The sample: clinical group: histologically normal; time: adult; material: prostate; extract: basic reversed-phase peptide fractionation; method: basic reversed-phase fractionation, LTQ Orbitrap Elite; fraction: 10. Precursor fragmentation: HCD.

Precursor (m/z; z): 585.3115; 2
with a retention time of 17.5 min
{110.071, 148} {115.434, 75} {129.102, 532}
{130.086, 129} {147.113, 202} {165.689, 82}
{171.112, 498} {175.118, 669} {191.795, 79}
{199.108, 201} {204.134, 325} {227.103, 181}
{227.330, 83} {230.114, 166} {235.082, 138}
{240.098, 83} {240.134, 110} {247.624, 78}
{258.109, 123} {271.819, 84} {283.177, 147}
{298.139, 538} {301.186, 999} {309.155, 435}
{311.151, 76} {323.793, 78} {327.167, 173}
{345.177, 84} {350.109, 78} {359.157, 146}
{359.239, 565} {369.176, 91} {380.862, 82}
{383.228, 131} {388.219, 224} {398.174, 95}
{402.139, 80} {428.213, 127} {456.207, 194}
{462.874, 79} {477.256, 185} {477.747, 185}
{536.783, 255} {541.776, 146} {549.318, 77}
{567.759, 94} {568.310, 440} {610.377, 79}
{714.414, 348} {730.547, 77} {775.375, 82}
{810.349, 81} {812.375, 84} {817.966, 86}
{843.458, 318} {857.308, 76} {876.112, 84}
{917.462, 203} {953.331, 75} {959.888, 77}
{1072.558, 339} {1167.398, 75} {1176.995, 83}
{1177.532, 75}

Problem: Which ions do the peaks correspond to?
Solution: {"y1-H2O": 129.102, "y1-NH3": 130.086, "y1": 147.113, "a2": 171.112, "b2": 199.108, "y2": 204.134, "internal TQ": 230.114, "internal QE-H2O": 240.098, "internal QE": 258.109, "y3-H2O": 283.177, "y3": 301.186, "b3-H2O": 309.155, "b3": 327.167, "internal TQE": 359.157, "y4": 388.219, "a4": 428.213, "b4": 456.207, "y9-H2O^2": 477.256, "y9-NH3^2": 477.747, "y10^2": 536.783, "y6-H2O": 568.310, "y7": 714.414, "y8": 843.458, "y10": 1072.558}

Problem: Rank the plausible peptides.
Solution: PTQEKPTSPGK
Confidence: 99%

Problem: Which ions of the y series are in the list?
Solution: y1, y2, y3, y4, y7, y8 and y10.

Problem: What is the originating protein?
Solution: Sorbin and SH3 domain-containing protein 1 (SORBS1, Q9BX66), residues 343 to 353.

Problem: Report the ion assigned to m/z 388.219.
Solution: m/z 388.219 is labelled y4, which refers to the last 4 residues (SPGK), charge 1+.